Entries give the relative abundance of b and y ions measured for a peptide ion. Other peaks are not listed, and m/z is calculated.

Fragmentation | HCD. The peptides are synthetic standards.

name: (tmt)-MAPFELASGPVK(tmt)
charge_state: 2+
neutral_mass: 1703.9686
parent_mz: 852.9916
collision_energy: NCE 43
mz: [361.211, 376.276, 432.248, 529.301, 572.397, 629.418, 676.369, 716.450, 787.488, 805.412, 900.572, 918.496, 989.533, 1029.614, 1076.565, 1273.735]
I: [999, 480, 539, 30, 150, 160, 60, 120, 70, 170, 30, 50, 30, 10, 20, 20]
assignment: ["b1", "y1", "b2", "b3", "y3", "y4", "b4", "y5", "y6", "b5", "y7", "b6", "b7", "y8", "b8", "y10"]

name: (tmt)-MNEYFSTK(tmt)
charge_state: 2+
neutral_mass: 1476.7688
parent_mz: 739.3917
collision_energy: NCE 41
mz: [361.211, 376.276, 475.254, 477.323, 559.290, 564.355, 604.296, 711.424, 767.360, 874.487, 914.428, 1001.460, 1003.530, 1102.508, 1117.573]
I: [460, 490, 420, 330, 20, 559, 999, 410, 599, 240, 320, 140, 80, 60, 120]
assignment: ["b1", "y1", "b2", "y2", "y7++", "y3", "b3", "y4", "b4", "y5", "b5", "b6", "y6", "b7", "y7"]

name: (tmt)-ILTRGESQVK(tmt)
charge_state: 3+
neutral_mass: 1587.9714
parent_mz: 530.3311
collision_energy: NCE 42
mz: [343.254, 357.247, 376.276, 385.758, 450.279, 456.338, 475.344, 493.795, 516.804, 557.386, 557.825, 567.327, 603.403, 607.359, 623.869, 690.435, 819.477, 876.499, 899.551, 986.583, 1032.600, 1114.642, 1213.710]
I: [529, 110, 999, 20, 230, 280, 519, 50, 20, 170, 210, 90, 160, 80, 200, 240, 30, 160, 20, 30, 20, 30, 20]
assignment: ["b1", "b4++", "y1", "b5++", "b6++", "b2", "y2", "b7++", "y7++", "b3", "b8++", "y8++", "y3", "b9++", "y9++", "y4", "y5", "y6", "b6", "b7", "y7", "b8", "b9"]